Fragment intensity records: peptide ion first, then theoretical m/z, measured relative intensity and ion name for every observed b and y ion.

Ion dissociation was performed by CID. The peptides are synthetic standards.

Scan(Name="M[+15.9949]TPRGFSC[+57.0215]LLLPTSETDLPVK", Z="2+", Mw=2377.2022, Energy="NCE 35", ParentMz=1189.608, mz=[1086.57,1292.65,456.32,1066.48,1116.56,1922.90,1018.49,1116.09,1179.56,1199.65,343.23,672.39,745.88,888.47], intensity=[999,866,466,333,200,200,133,133,133,133,67,67,67,67], ion=["y10","b11","y4","b9","b20^2+","b17","b18^2+","y20^2+","b10","y11","y3","y6","b13^2+","y8"])

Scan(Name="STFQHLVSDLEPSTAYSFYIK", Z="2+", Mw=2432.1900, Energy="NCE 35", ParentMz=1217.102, mz=[1176.59,1257.61,1620.78,1719.85,813.43,1305.64,1418.72,1015.48,1128.57,714.36,1533.75,985.50,1832.93,657.36,601.27,900.46,820.42,891.46,1144.05,1776.84,1087.51,1173.59,1613.78,992.51,423.26,570.33,1049.53,1079.54,1123.06,916.97,1005.98,1354.66,1441.70,1542.74,1863.88,1969.99], intensity=[999,799,549,340,330,290,290,280,280,250,160,150,110,90,80,80,70,70,60,60,50,50,50,40,30,30,30,30,30,20,20,20,20,20,20,20], ion=["y10","b11","y14","y15","b7","y11","y12","b9","b10","b6","y13","y17^2+","y16","y5","b5","b8","y6","y7","b20^2+","b16","b19^2+","y20^2+","b15","y8","y3","y4","y18^2+","y9","y19^2+","y16^2+","b18^2+","b12","b13","b14","b17","y17"])

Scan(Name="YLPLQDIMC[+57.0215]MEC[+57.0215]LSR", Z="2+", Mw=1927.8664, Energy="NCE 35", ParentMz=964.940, mz=[826.87,955.38,1086.42,1314.53,535.27,664.31,795.35,843.46,1199.50,1442.59,1652.73,615.35,721.80,1134.53,1394.62,730.38,883.41,1265.57,1667.73], intensity=[999,90,90,70,40,30,30,30,30,30,30,20,20,20,20,10,10,10,10], ion=["y13^2+","y7","y8","y10","y4","y5","y6","b7","y9","y11","y13","b5","y11^2+","b9","b11","b6","y14^2+","b10","b13"])

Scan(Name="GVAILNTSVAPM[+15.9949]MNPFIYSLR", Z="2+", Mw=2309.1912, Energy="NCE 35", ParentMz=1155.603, mz=[1384.68,1455.71,926.53,895.50,538.30,1554.78,1641.81,651.38,855.49,1009.55,1772.91,1415.70,1742.86,1856.90,669.39,756.43,821.41,928.96,1023.58,1042.04,1287.62,1301.66,375.24,454.30,568.35,777.89], intensity=[999,569,140,110,100,70,70,60,60,50,50,40,40,40,30,20,20,20,20,20,20,20,10,10,10,10], ion=["y11","y12","b10","y7","y4","y13","y14","y5","b9","y8","b17","b14","y15","y16","b7","b8","y14^2+","y16^2+","b11","y18^2+","y10","b13","y3","b5","b6","y13^2+"])

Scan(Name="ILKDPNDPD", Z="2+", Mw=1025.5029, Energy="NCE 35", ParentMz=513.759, mz=[800.34,796.42,231.10,672.25,227.18,447.24,913.43,470.30,557.22,355.27,681.39,346.12,457.22,460.17], intensity=[999,629,480,410,240,160,110,90,90,80,60,50,20,10], ion=["y7","b7","y2","y6","b2","b8^2+","y8","b4","y5","b3","b6","y3","y8^2+","y4"])

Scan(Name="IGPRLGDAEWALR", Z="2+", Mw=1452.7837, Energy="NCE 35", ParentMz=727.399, mz=[709.40,745.40,545.32,909.48,917.45,1030.53,1279.68,1166.60,1095.56,424.27,583.80,642.35,670.86,674.36,780.44,390.72,548.28,594.37,860.43,288.20,359.24,640.34], intensity=[999,889,410,340,140,140,120,80,60,50,50,50,50,40,30,20,20,20,20,10,10,10], ion=["b7","y6","y4","b9","y8","y9","b12","b11","b10","b4","b11^2+","y11^2+","y12^2+","y5","b8","b8^2+","b10^2+","b6","y7","y2","y3","b12^2+"])